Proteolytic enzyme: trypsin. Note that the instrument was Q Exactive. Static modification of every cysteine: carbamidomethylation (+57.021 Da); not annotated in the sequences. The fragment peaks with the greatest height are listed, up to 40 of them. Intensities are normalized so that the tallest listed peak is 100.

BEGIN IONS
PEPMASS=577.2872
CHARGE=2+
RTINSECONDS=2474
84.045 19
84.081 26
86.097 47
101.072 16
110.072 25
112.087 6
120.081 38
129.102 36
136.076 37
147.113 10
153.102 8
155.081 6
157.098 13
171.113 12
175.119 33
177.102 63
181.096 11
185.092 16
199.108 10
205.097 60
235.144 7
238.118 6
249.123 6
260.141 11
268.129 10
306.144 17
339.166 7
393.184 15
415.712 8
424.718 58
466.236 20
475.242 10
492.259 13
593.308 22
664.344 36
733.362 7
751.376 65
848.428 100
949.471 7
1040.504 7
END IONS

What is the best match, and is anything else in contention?
1. GFTPSATVSMR: confident

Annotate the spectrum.
175.119 y1 | 492.259 y4 | 593.308 y5 | 664.344 y6 | 751.376 y7 | 424.718 y8++ | 949.471 y9 | 475.242 y9++ | 205.097 b2 | 306.144 b3 | 733.362 y7-H2O | 415.712 y8-H2O++ | 466.236 y9-H2O++ | 177.102 a2 | 157.098 internal-PS-CO | 171.113 internal-TP-CO | 181.096 internal-TP-H2O | 185.092 internal-PS | 199.108 internal-TP | 249.123 internal-FT | 112.087 immonium R-NH3 | 120.081 immonium F

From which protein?
Sigma-54 dependent transcriptional regulator, Fis family (MXAN_4020, Q1D574), residues 513 to 523.

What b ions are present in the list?
b2 and b3.

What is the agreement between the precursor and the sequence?
The calculated value is m/z 577.2871, and the resulting error is +0.1 ppm.